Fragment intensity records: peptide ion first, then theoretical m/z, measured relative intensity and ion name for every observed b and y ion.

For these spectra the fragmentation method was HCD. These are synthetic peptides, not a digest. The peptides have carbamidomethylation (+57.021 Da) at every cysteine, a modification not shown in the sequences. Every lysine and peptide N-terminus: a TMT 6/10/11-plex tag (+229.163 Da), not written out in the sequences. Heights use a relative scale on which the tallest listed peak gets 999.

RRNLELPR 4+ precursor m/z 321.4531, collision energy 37
1) [136.589]=50 [y2++]
2) [175.119]=919 [y1]
3) [181.462]=40 [b2+++]
4) [219.477]=170 [b3+++]
5) [257.171]=40 [b4+++]
6) [271.690]=60 [b2++]
7) [272.172]=999 [y2]
8) [300.186]=210 [b5+++]
9) [328.711]=90 [b3++]
10) [385.256]=260 [y3]
11) [449.775]=100 [b5++]
12) [514.298]=180 [y4]
13) [627.382]=40 [y5]
14) [741.425]=30 [y6]

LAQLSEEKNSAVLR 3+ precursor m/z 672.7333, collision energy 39
1) [175.119]=999 [y1]
2) [288.203]=110 [y2]
3) [343.254]=549 [b1]
4) [387.271]=60 [y3]
5) [414.291]=370 [b2]
6) [458.309]=70 [y4]
7) [508.824]=210 [y7++]
8) [542.350]=500 [b3]
9) [545.341]=100 [y5]
10) [573.346]=220 [y8++]
11) [637.867]=40 [y9++]
12) [655.434]=230 [b4]
13) [659.383]=130 [y6]
14) [679.408]=140 [b8++]
15) [681.383]=150 [y10++]
16) [736.430]=90 [b9++]
17) [737.925]=140 [y11++]
18) [742.466]=90 [b5]
19) [779.946]=190 [b10++]
20) [801.954]=210 [y12++]
21) [815.464]=350 [b11++]
22) [837.473]=370 [y13++]
23) [864.998]=220 [b12++]
24) [871.509]=80 [b6]
25) [921.540]=240 [b13++]
26) [1000.551]=70 [b7]
27) [1016.641]=40 [y7]
28) [1145.684]=30 [y8]
29) [1274.727]=20 [y9]
30) [1361.759]=40 [y10]
31) [1474.843]=20 [y11]

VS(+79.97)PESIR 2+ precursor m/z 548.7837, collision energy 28
1) [175.119]=290 [y1]
2) [288.203]=80 [y2]
3) [329.239]=110 [b1]
4) [375.235]=260 [y3]
5) [496.237]=340 [b2]
6) [601.330]=999 [y5]
7) [722.332]=100 [b4]
8) [768.329]=10 [y6]
9) [809.364]=10 [b5]
10) [922.448]=10 [b6]

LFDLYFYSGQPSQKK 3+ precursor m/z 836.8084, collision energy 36
1) [343.254]=420 [b1]
2) [367.270]=30 [y2++]
3) [376.276]=330 [y1]
4) [431.300]=40 [y3++]
5) [474.816]=30 [y4++]
6) [490.323]=190 [b2]
7) [523.342]=789 [y5++]
8) [587.371]=40 [y6++]
9) [605.350]=999 [b3]
10) [615.882]=100 [y7++]
11) [659.398]=110 [y8++]
12) [718.434]=539 [b4]
13) [733.534]=120 [y2]
14) [740.930]=100 [y9++]
15) [814.464]=90 [y10++]
16) [861.592]=70 [y3]
17) [881.497]=659 [b5]
18) [895.996]=40 [y11++]
19) [948.624]=110 [y4]
20) [952.538]=50 [y12++]
21) [1028.565]=390 [b6]
22) [1045.677]=749 [y5]
23) [1083.585]=10 [y14++]
24) [1173.736]=20 [y6]
25) [1191.629]=110 [b7]
26) [1230.757]=90 [y7]
27) [1278.661]=40 [b8]
28) [1317.789]=130 [y8]
29) [1335.682]=50 [b9]
30) [1463.741]=50 [b10]
31) [1480.852]=50 [y9]
32) [1627.921]=20 [y10]

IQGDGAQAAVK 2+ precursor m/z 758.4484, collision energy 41
1) [343.254]=679 [b1]
2) [376.276]=919 [y1]
3) [471.313]=380 [b2]
4) [475.344]=400 [y2]
5) [528.334]=170 [b3]
6) [546.381]=370 [y3]
7) [617.418]=260 [y4]
8) [643.361]=999 [b4]
9) [700.383]=180 [b5]
10) [745.477]=110 [y5]
11) [771.420]=190 [b6]
12) [816.514]=50 [y6]
13) [873.536]=559 [y7]
14) [899.478]=310 [b7]
15) [970.516]=240 [b8]
16) [988.562]=80 [y8]
17) [1041.553]=240 [b9]
18) [1045.584]=130 [y9]
19) [1140.621]=70 [b10]
20) [1173.642]=110 [y10]

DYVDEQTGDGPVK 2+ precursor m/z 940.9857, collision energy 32
1) [345.197]=230 [b1]
2) [376.276]=330 [y1]
3) [508.260]=190 [b2]
4) [572.397]=100 [y3]
5) [607.329]=170 [b3]
6) [629.418]=999 [y4]
7) [722.356]=440 [b4]
8) [744.445]=50 [y5]
9) [801.467]=120 [y6]
10) [851.398]=160 [b5]
11) [902.514]=130 [y7]
12) [979.457]=150 [b6]
13) [1030.573]=60 [y8]
14) [1080.505]=70 [b7]
15) [1137.526]=30 [b8]
16) [1159.616]=150 [y9]
17) [1252.553]=490 [b9]
18) [1274.643]=100 [y10]
19) [1309.575]=60 [b10]
20) [1373.711]=40 [y11]
21) [1406.627]=10 [b11]
22) [1505.696]=50 [b12]
23) [1536.774]=50 [y12]

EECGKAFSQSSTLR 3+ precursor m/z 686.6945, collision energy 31
1) [175.119]=999 [y1]
2) [288.203]=107 [y2]
3) [359.213]=321 [b1]
4) [389.251]=36 [y3]
5) [476.283]=71 [y4]
6) [488.255]=285 [b2]
7) [531.786]=500 [b5++]
8) [563.315]=107 [y5]
9) [567.305]=535 [b6++]
10) [640.839]=678 [b7++]
11) [648.286]=71 [b3]
12) [684.355]=250 [b8++]
13) [691.373]=71 [y6]
14) [705.899]=214 [y11++]
15) [748.384]=428 [b9++]
16) [778.405]=285 [y7]
17) [785.914]=606 [y12++]
18) [791.900]=321 [b10++]
19) [835.416]=321 [b11++]
20) [850.435]=535 [y13++]
21) [885.940]=749 [b12++]
22) [925.474]=250 [y8]
23) [942.482]=749 [b13++]
24) [996.511]=178 [y9]